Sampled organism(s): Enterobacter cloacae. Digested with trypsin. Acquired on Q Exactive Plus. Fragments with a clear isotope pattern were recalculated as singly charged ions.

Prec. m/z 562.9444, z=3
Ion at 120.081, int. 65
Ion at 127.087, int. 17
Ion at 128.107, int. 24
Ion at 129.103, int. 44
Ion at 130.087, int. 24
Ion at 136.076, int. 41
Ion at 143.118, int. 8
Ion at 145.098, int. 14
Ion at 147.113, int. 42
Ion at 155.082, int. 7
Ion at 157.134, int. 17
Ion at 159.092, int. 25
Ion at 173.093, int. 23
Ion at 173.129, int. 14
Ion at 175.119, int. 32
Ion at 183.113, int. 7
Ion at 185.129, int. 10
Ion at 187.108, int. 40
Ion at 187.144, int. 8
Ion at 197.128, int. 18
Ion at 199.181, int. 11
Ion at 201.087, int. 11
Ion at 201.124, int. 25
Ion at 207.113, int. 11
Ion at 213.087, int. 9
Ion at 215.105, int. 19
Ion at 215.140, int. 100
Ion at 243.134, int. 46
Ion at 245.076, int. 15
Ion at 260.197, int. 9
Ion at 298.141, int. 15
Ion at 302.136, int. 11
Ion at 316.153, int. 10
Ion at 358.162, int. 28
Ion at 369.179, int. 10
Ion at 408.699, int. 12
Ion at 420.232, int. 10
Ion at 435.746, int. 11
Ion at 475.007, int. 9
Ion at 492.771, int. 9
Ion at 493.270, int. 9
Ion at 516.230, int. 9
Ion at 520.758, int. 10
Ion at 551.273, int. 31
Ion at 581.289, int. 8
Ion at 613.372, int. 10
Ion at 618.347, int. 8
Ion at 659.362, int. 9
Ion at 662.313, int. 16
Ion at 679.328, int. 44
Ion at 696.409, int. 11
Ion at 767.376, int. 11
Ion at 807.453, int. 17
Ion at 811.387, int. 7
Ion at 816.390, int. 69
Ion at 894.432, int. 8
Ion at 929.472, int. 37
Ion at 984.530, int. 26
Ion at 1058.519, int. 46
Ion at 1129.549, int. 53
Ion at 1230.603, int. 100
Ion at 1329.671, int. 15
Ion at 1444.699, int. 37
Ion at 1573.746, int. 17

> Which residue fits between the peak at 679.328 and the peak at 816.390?
The match is histidine (H): gap 137.062, residue mass 137.059.

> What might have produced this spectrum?
LEDVTAELHQMC(+57.02)LK
Conf.: very high, 99%

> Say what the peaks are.
147.113 y1 | 260.197 y2 | 420.232 y3 | 551.273 y4 | 679.328 y5 | 816.390 y6 | 408.699 y6++ | 929.472 y7 | 1058.519 y8 | 1129.549 y9 | 1230.603 y10 | 1329.671 y11 | 1444.699 y12 | 1573.746 y13 | 243.134 b2 | 358.162 b3 | 129.103 y1-H2O | 130.087 y1-NH3 | 662.313 y5-NH3 | 520.758 y8-H2O++ | 215.140 a2 | 145.098 internal-TA-CO | 155.082 internal-TA-H2O | 173.093 internal-TA | 173.129 internal-VT-CO | 183.113 internal-VT-H2O | 187.108 internal-DV-CO | 201.087 internal-AE | 201.124 internal-VT | 215.105 internal-DV | 245.076 internal-ED | 298.141 internal-DVT-H2O | 302.136 internal-TAE | 316.153 internal-DVT

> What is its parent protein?
Glutathionylspermidine synthase (WP5S18C02_42330, A0A6S5K3I8), residues 48 to 61; it is shared, with other genes numbering 1.

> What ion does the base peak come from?
The peak at m/z 1230.603 belongs to y10, i.e. the last 10 residues (TAELHQMCLK), charge 1+.

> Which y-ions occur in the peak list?
y1, y2, y3, y4, y5, y6, y7, y8, y9, y10, y11, y12 and y13.